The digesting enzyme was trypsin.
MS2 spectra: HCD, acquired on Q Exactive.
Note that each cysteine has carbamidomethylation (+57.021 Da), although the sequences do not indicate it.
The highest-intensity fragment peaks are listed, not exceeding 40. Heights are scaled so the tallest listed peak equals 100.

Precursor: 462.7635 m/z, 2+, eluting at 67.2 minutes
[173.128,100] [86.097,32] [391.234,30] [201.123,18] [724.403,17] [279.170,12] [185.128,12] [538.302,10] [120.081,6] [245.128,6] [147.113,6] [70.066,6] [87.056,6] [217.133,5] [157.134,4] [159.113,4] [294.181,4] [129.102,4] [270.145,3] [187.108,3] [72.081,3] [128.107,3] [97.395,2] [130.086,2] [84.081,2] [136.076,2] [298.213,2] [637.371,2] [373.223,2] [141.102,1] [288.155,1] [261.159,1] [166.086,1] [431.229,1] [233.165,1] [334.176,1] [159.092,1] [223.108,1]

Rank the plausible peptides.
SLSVFPFK
Confidence in the match: 0.99

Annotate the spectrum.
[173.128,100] [a2] [86.097,32] [imm(L/I)] [391.234,30] [y3] [201.123,18] [b2] [724.403,17] [y6] [279.170,12] [unassigned] [185.128,12] [unassigned] [538.302,10] [y4] [120.081,6] [imm(F)] [245.128,6] [internal FP] [147.113,6] [y1] [70.066,6] [imm(P)] [87.056,6] [unassigned] [217.133,5] [internal FP-CO] [157.134,4] [unassigned] [159.113,4] [internal SV-CO] [294.181,4] [y2] [129.102,4] [y1-H2O] [270.145,3] [b3-H2O] [187.108,3] [internal SV] [72.081,3] [imm(V)] [128.107,3] [unassigned] [97.395,2] [unassigned] [130.086,2] [y1-NH3] [84.081,2] [imm(K-NH3)] [136.076,2] [unassigned] [298.213,2] [unassigned] [637.371,2] [y5] [373.223,2] [y3-H2O] [141.102,1] [unassigned] [288.155,1] [b3] [261.159,1] [unassigned] [166.086,1] [unassigned] [431.229,1] [internal SVFP] [233.165,1] [unassigned] [334.176,1] [internal SVF] [159.092,1] [unassigned] [223.108,1] [unassigned]

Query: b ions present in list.
b2 and b3.

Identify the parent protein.
Uncharacterized protein (PLOB_00031345, A0ABN8MYR0), residues 620 to 627 (not unique: other genes encoding it, 3).

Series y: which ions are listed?
y1, y2, y3, y4, y5 and y6.

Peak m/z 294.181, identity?
It is y2 at m/z 294.181: the last 2 residues (FK), charge 1+.